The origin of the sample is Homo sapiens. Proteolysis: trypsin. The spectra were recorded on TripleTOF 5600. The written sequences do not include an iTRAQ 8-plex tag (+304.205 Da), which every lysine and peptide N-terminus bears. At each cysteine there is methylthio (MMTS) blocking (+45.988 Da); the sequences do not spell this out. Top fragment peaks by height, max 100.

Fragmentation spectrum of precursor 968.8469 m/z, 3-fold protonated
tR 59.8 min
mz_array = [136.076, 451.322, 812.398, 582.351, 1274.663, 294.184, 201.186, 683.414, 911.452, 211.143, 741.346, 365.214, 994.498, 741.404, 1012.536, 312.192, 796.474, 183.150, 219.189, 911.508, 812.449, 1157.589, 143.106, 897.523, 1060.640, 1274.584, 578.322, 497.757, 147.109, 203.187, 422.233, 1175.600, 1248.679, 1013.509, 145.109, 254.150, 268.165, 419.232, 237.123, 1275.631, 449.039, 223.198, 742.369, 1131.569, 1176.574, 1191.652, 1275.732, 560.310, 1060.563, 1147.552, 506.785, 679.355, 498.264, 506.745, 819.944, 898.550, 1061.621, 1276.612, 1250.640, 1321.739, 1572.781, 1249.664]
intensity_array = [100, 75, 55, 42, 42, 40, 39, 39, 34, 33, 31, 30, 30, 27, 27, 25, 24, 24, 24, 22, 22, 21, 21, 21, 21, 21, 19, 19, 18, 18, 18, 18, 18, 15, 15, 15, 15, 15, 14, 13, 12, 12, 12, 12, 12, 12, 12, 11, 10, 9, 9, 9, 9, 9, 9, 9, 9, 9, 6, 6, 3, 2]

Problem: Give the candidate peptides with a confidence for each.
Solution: DGTYAVTYVPLTAGMYTLTMK, 99%

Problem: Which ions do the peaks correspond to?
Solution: 136.076 -> imm Y | 451.322 -> y1 | 1274.663 -> b9 | 294.184 -> int PLT-H2O | 683.414 -> y3 | 1012.536 -> b7 | 312.192 -> int PLT | 1157.589 -> b8-H2O | 578.322 -> b3 | 1175.600 -> b8 | 1248.679 -> y8 | 1191.652 -> y7 | 560.310 -> b3-H2O